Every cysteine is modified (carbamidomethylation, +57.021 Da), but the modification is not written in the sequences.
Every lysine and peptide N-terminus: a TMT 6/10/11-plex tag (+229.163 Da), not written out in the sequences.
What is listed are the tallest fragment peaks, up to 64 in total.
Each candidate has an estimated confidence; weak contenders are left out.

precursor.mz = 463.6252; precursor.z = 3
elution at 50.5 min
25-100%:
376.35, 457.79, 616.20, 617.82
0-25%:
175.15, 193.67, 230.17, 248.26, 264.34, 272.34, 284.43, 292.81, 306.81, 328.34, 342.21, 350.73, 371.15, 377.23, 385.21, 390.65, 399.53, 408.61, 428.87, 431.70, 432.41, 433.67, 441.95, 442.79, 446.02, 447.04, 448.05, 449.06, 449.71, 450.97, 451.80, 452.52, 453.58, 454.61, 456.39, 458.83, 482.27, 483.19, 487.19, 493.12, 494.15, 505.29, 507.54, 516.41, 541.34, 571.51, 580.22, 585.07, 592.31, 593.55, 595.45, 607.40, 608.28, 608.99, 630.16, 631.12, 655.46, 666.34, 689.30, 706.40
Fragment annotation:
y1 +K: 376.35
y2 +E: 505.29
y3 +S: 592.31
y4 +N: 706.40
y6(2+) +IA: 446.02
b5(2+): 399.53
b7(2+) +SE: 507.54
b2-17: 482.27
b3-17: 595.45
p-18(3+): 457.79
y1+i: 377.23
b2-17+i: 483.19
Matches:
#1 RLIANSEK [very strong, 99%]
Chemical formula: C55[13C]8H111N15[15N]2O17
Precursor error: -1.1 ppm
Matched intensity: 32%
Backbone bonds with an ion: 5 of 7
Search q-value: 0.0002
Neutral mass: 1387.854 Da
Residues the ladder does not order: R1-L2, I3-A4

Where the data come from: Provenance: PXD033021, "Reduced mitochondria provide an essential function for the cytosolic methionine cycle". Species sampled: Paratrimastix pyriformis. The sample: material: cells; tmt channels: differential centrifugation subcellular fractions (LOPIT). Protease for the digest: trypsin. Instrument used: Orbitrap Fusion. Fragmentation used: CID. Fragment tolerance: 0.5 m/z.